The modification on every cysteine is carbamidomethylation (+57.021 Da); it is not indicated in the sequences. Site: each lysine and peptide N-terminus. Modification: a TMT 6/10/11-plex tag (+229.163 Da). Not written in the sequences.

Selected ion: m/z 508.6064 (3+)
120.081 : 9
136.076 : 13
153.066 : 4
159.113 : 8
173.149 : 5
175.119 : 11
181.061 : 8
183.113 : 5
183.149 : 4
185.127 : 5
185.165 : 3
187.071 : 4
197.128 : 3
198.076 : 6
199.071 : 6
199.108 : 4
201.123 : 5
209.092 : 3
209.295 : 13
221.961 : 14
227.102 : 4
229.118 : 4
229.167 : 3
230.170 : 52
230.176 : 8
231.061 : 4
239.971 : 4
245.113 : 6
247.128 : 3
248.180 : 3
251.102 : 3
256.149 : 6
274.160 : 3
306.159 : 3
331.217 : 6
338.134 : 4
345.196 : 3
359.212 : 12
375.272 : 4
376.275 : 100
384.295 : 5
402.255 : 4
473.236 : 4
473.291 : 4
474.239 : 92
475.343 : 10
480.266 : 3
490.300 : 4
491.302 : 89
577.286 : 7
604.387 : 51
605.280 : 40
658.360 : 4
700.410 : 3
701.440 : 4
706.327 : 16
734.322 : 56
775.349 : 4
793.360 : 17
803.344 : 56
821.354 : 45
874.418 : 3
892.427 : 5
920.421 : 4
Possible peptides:
- EDMESVLDK (high)
Formula: C59[13C]8H112N12[15N]2O23S | Explained intensity: 73% | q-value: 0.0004 | From protein: Signal recognition particle receptor subunit alpha (SRPRA, P08240) | Residues: 336-344 | Taxon: Homo sapiens | Order taken from the database: none
Peak identities: 201.123 (internal LD-CO), 229.118 (internal LD), 230.170 (tag ion), 331.217 (a1+), 359.212 (b1+), 376.275 (y1+), 473.291 (y2-H2O+), 474.239 (b2+), 491.302 (y2+), 577.286 (a3+), 604.387 (y3+), 605.280 (b3+), 706.327 (a4+), 734.322 (b4+), 793.360 (a5+), 803.344 (b5-H2O+), 821.354 (b5+), 892.427 (a6+), 920.421 (b6+)

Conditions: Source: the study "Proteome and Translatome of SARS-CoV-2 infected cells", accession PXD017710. Derived from Homo sapiens. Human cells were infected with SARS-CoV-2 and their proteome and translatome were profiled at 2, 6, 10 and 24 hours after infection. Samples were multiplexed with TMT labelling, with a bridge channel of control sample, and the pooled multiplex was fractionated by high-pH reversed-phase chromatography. Sample details: run type: fraction series; material: cells; fraction: 1. The protease used was trypsin. How were the spectra acquired? On Q Exactive HF, using HCD.